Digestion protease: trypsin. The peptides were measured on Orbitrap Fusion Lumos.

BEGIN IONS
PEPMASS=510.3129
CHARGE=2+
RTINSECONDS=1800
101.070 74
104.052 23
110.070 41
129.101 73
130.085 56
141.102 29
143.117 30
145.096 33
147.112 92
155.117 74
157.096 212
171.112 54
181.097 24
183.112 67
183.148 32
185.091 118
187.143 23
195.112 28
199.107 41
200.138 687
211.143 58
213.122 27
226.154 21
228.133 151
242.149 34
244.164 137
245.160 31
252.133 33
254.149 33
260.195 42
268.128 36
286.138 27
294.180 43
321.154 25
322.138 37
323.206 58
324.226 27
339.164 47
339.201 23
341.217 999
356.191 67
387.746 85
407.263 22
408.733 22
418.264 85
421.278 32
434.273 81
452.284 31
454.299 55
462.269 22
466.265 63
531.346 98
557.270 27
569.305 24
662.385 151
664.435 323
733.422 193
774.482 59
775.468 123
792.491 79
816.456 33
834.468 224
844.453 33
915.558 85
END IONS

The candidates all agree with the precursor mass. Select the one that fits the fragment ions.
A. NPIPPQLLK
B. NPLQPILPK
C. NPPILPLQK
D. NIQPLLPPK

Choice D (NIQPLLPPK).

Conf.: very strong
Interpreted peaks: 101.070 imm(Q) | 129.101 y1-H2O | 130.085 y1-NH3 | 147.112 y1 | 183.148 PL-CO internal | 195.112 PP internal | 200.138 a2 | 211.143 PL internal | 226.154 y2-H2O | 228.133 b2 | 242.149 IQ internal | 244.164 y2 | 323.206 y3-H2O | 324.226 PLL internal | 339.164 b3-NH3 | 339.201 IQP internal | 341.217 y3 | 356.191 b3 | 421.278 PLLP internal | 452.284 IQPL internal | 454.299 y4 | 662.385 b6-NH3 | 664.435 y6 | 775.468 y7-NH3 | 792.491 y7
Likely interfering peptide: SPTAMLGTIK/2 at m/z 509.78, with 185.091 b2 | 260.195 y2 | 286.138 b3 | 418.264 y4 | 531.346 y5 | 733.422 y7 | 834.468 y8